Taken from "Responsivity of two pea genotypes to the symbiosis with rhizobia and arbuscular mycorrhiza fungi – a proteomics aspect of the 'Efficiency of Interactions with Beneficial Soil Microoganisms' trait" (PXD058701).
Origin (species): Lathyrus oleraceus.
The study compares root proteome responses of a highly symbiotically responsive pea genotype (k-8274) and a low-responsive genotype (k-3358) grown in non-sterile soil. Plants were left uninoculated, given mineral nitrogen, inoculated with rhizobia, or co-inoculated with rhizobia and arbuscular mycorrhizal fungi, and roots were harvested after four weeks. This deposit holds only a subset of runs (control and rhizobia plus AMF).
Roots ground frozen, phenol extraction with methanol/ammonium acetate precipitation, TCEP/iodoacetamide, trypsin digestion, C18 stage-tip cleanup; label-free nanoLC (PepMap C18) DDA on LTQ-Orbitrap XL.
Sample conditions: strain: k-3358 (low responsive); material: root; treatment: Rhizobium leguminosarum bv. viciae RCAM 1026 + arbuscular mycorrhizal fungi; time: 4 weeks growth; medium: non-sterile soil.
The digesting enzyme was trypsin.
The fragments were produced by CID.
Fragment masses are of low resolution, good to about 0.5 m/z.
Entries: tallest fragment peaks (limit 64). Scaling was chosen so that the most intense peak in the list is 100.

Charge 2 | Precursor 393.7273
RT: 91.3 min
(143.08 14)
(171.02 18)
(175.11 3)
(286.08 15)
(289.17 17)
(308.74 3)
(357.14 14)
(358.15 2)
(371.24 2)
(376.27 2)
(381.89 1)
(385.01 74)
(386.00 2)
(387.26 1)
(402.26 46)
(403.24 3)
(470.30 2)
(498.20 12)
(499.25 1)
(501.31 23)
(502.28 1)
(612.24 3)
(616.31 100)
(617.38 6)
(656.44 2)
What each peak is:
  175.11 y1 +R
  289.17 y2 +N
  402.26 y3 +I
  501.31 y4 +V
  616.31 y5 +D
  308.74 y5 2+
  171.02 b2 +GL
  286.08 b3 +D
  498.20 b5 +VI
  612.24 b6 +N
  143.08 a2
  357.14 a4
  385.01 parent-H2O 2+
  403.24 y3 M+1
  499.25 b5 M+1
  502.28 y4 M+1
  617.38 y5 M+1
Best match: GLDVINR
Match confidence: firm, 99%
Next best: none
PTMs: none; Formula: C33H59N11O11; Monoisotopic mass: 785.4396 Da; Mass error: +0.6 ppm; Matched intensity: 96%; Bond coverage: 5 of 6; Observed mass: 785.440 Da; Residues whose order the peaks leave open: G1-L2